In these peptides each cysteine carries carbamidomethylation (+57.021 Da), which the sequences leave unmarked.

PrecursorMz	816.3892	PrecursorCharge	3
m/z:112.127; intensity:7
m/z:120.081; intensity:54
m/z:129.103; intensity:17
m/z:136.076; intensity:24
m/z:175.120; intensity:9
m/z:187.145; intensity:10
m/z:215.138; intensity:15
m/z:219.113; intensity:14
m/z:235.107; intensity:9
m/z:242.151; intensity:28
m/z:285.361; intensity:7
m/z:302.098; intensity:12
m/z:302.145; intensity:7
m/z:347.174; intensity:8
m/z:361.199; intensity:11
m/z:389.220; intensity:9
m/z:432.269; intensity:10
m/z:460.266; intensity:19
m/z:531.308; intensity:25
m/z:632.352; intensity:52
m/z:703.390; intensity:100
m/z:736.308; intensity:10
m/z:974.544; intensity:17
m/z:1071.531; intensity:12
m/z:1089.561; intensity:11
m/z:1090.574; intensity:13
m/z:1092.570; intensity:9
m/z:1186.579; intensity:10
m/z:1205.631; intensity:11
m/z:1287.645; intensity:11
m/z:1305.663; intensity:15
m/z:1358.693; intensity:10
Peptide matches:
1) GAIFAYDEGFATDDGTLATAVWR, probability 0.99
Modified residues: none
Error: +0.7 ppm
Bonds covered: 9 of 22
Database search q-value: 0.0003
Observed mass: 2446.146 Da
Peak annotations:
* 120.081 = Imm-F
* 136.076 = Imm-Y
* 175.120 = y1
* 187.145 = internal TL-CO
* 215.138 = internal TL
* 219.113 = internal FA
* 235.107 = internal AY
* 242.151 = b3
* 302.098 = internal DEG
* 361.199 = y2
* 389.220 = b4
* 460.266 = y3
* 531.308 = y4
* 632.352 = y5
* 703.390 = y6
* 974.544 = y9
* 1186.579 = y11-H2O
* 1287.645 = y12-H2O

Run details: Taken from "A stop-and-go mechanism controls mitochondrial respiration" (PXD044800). The sample was sourced from Saccharomyces cerevisiae. Experimental condition: material: mitochondria. Enzyme: trypsin. The measurements were made on Orbitrap Exploris 480.